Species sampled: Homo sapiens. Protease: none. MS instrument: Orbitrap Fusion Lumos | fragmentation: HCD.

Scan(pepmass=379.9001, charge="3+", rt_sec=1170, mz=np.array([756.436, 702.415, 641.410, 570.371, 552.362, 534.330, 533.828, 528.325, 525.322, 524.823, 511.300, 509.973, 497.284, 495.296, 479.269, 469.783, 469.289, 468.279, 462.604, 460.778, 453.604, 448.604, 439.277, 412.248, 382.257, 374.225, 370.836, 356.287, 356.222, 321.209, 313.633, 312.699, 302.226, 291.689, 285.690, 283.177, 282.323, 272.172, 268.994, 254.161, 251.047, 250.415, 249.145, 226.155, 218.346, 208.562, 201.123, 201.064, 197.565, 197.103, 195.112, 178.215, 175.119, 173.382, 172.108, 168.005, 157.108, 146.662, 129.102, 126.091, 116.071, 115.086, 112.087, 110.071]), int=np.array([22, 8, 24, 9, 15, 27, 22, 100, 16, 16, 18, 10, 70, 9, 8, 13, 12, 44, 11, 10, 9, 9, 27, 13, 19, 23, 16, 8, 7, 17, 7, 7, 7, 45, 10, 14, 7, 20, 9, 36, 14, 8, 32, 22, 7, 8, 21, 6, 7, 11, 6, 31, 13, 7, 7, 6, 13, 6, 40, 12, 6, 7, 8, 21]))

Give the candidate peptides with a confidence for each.
RPKDIGRPKA
Chance of being right: 99%

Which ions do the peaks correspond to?
528.325 = y5; 641.410 = y6; 321.209 = y6^2; 756.436 = y7; 254.161 = b2; 382.257 = b3; 497.284 = b4; 249.145 = b4^2; 412.248 = b7^2; 460.778 = b8^2; 524.823 = b9^2; 201.123 = y2-NH3; 511.300 = y5-NH3; 479.269 = b4-H2O; 469.289 = a4; 374.225 = precursor-NH3^3; 439.277 = GRPK internal; 112.087 = imm(R-NH3); 525.322 = b9^2 isotope